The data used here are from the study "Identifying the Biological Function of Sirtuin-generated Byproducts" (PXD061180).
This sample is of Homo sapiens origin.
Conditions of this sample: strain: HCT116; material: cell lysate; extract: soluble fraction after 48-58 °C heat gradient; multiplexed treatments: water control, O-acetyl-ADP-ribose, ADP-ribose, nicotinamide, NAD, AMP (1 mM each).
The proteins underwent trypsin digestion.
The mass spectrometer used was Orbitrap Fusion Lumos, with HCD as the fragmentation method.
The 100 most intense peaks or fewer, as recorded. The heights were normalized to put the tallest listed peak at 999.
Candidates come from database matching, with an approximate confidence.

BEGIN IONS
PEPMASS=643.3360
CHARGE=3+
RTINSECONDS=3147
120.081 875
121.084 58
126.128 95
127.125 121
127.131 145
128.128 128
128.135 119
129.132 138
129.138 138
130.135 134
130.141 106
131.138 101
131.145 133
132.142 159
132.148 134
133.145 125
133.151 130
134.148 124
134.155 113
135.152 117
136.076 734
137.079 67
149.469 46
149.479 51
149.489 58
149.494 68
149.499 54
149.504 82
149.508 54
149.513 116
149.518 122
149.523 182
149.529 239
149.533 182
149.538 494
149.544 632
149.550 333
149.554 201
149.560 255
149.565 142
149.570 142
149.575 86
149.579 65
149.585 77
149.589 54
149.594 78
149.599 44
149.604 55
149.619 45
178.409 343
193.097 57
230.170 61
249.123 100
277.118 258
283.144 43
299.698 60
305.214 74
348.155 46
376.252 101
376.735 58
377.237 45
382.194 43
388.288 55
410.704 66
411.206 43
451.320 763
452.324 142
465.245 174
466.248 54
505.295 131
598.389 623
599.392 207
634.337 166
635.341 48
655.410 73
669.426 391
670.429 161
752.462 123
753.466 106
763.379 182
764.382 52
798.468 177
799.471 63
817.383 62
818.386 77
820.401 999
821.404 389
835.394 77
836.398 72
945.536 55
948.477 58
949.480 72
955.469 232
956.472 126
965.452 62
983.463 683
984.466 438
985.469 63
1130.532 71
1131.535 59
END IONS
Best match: (+304.21)-AEEEGYFEAFK(+304.21)
Match probability: 99%
Not ruled out: n/a
Modified residues: a TMTpro tag on the N-terminus and a TMTpro tag on K11 | Formula: C77[13C]14H132N14[15N]4O27 | Calculated monoisotopic mass: 1926.9860 Da | Precursor mass error: +0.1 ppm | Bond coverage: 10 of 10 | Species: Homo sapiens | Stretches of unproven order: none
Peak assignments: y1 (451.32), y2 (598.39), y2++ (299.70), y3 (669.43), y4 (798.47), y5 (945.54), b1 (376.25), b2 (505.30), b3 (634.34), b4 (763.38), b5 (820.40), b6 (983.46), b7 (1130.53), b6-H2O (965.45), a6 (955.47), internal-FE-CO (249.12), internal-FE (277.12), internal-FEA (348.16), immonium F (120.08), immonium Y (136.08), cleaved tag (305.21), tag reporter (126.13), tag reporter (127.13), tag reporter (127.13), tag reporter (128.13), tag reporter (128.14), tag reporter (129.13), tag reporter (129.14), tag reporter (130.14), tag reporter (130.14), tag reporter (131.14), tag reporter (131.15), tag reporter (132.14), tag reporter (132.15), tag reporter (133.15), tag reporter (133.15), tag reporter (134.15), tag reporter (134.16), tag reporter (135.15), immonium F isotope (121.08), immonium Y isotope (137.08), y1 isotope (452.32), y2 isotope (599.39), b3 isotope (635.34), y3 isotope (670.43), b4 isotope (764.38), y4 isotope (799.47), b5 isotope (821.40), a6 isotope (956.47), b6 isotope (984.47), b6 2nd isotope (985.47), b7 isotope (1131.54)